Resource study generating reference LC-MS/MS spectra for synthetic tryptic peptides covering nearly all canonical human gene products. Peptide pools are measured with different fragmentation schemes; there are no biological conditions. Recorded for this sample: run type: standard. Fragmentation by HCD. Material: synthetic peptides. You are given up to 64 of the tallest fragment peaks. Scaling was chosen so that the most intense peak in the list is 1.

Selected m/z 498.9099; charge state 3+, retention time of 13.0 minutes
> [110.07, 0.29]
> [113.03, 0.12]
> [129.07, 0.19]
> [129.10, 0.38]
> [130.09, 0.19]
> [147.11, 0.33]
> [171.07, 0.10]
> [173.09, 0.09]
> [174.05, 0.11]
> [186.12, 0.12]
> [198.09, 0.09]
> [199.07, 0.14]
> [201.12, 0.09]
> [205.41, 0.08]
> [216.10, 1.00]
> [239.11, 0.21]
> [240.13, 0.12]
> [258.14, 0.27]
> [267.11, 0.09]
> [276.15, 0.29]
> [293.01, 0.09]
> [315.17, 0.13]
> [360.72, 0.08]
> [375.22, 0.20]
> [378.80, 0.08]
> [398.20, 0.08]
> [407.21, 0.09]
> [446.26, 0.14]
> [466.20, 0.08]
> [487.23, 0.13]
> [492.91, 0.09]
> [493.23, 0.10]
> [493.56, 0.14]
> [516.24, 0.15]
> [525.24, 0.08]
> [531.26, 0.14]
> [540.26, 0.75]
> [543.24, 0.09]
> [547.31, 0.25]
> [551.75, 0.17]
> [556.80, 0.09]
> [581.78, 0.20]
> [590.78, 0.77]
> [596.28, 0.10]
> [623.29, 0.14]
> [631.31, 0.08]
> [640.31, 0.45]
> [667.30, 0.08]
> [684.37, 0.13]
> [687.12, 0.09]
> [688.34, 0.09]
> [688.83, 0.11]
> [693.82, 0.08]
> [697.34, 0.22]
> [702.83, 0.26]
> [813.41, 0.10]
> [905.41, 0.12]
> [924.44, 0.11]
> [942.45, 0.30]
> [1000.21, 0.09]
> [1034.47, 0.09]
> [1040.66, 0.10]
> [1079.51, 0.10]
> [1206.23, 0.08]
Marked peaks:
* 216.10 = b2+
* 590.78 = y10++
* 540.26 = y9++
* 640.31 = y11++
* 129.10 = y1-H2O+
* 147.11 = y1+
* 942.45 = y8+
* 276.15 = y2+
* 110.07 = Imm-H
* 258.14 = y2-H2O+
* 547.31 = y5+
* 697.34 = y12++
* 239.11 = int. TH
* 581.78 = y10-H2O++
* 375.22 = y3+
* 130.09 = y1-NH3+
* 551.75 = b10-H2O++
* 516.24 = b9-H2O++
* 199.07 = b2-NH3+
* 493.56 = precursor-NH3+++ 13C
* 446.26 = y4+
* 531.26 = y9-H2O++
* 684.37 = y6+
* 315.17 = b3+
* 924.44 = y8-H2O+
* 688.83 = y12-NH3++
* 813.41 = y7+
* 493.23 = precursor-NH3+++
* 1079.51 = y9+
* 407.21 = y7++
* 201.12 = int. VT
* 173.09 = int. TA
* 198.09 = b2-H2O+
* 688.34 = y12-H2O++
* 492.91 = precursor-H2O+++
* 267.11 = int. HE
* 525.24 = b9++
* 466.20 = b8-NH3++
* 398.20 = b4-H2O+
* 631.31 = y11-H2O++
Assignment: TNVTHEEHTAVEK, 99%
PTMs: none
Chemical formula: C62H99N19O24
Theoretical neutral mass: 1493.7110 Da
Bond coverage: 12 of 12
Measured neutral mass: 1493.708 Da
Residues whose order the peaks leave open: none